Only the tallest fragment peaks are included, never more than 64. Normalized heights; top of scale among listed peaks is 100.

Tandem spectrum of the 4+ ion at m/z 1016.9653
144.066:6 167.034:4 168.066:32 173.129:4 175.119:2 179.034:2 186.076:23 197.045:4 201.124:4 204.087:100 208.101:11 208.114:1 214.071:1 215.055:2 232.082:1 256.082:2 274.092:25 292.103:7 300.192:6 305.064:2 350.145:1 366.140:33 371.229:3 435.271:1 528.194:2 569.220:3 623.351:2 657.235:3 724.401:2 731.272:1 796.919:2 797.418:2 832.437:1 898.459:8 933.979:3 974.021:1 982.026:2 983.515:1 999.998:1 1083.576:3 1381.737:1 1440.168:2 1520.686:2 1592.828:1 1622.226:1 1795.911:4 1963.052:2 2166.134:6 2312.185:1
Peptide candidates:
1. TVVAPSTEGGLN(HexNAc5Hex4Fuc1NeuAc1)LTSTFLR as its M+1 isotope (prob. 90%)
Theoretical neutral mass: 4062.8037 Da; Explained intensity: 82%; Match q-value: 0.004; Species: Mus musculus
Fragment matches:
144.066 6 HexNAc fragment oxonium
167.034 4 none
168.066 32 HexNAc-2H2O oxonium
173.129 4 a2
175.119 2 y1
179.034 2 none
186.076 23 HexNAc-H2O oxonium
197.045 4 none
201.124 4 b2
204.087 100 HexNAc oxonium
208.101 11 none
208.114 1 none
214.071 1 none
215.055 2 none
232.082 1 none
256.082 2 none
274.092 25 NeuAc-H2O oxonium
292.103 7 NeuAc oxonium
300.192 6 b3
305.064 2 none
350.145 1 none
366.140 33 HexHexNAc oxonium
371.229 3 b4
435.271 1 y3
528.194 2 Hex2HexNAc oxonium
569.220 3 none
623.351 2 y5
657.235 3 HexHexNAcNeuAc oxonium
724.401 2 y6
731.272 1 none
796.919 2 y15++
797.418 2 y15++ 13C
832.437 1 y16++
898.459 8 none
933.979 3 none
974.021 1 none
982.026 2 Y0++
983.515 1 none
999.998 1 none
1083.576 3 Y1++
1381.737 1 none
1440.168 2 none
1520.686 2 none
1592.828 1 y15
1622.226 1 none
1795.911 4 none
1963.052 2 Y0
2166.134 6 Y1
2312.185 1 Y1+Fuc

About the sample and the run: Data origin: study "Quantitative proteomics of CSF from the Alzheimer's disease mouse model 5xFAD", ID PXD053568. Material from Mus musculus was analysed. Conditions of this sample: material: cerebrospinal fluid. Protease used: trypsin. Tandem mass spectra were obtained on Q Exactive HF by means of HCD fragmentation.